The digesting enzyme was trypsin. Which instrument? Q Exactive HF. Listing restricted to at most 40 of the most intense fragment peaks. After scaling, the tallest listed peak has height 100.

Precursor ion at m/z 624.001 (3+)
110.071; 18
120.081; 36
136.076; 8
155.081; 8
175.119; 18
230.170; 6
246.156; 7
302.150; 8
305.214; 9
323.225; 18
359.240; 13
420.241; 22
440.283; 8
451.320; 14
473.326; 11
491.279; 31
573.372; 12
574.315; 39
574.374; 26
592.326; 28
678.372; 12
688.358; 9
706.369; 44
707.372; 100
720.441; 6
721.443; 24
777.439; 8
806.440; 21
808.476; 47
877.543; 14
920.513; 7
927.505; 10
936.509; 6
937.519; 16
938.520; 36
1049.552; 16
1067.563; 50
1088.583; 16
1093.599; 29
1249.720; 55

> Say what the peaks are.
175.119 y1, 246.156 y2, 359.240 y3, 573.372 y5, 720.441 y6, 936.509 y8, 420.241 b1, 491.279 b2, 592.326 b3, 706.369 b4, 574.315 b3-H2O, 688.358 b4-H2O, 678.372 a4, 120.081 imm. F, 305.214 cleaved tag

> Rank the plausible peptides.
{"[TMTpro]-DATNVEESFTILAR": "very high, 99%"}

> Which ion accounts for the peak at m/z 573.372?
The annotation at m/z 573.372 is y5, which stands for the last 5 residues (TILAR), charge 1+.

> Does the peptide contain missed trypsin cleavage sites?
None present.

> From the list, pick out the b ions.
b1, b2, b3 and b4.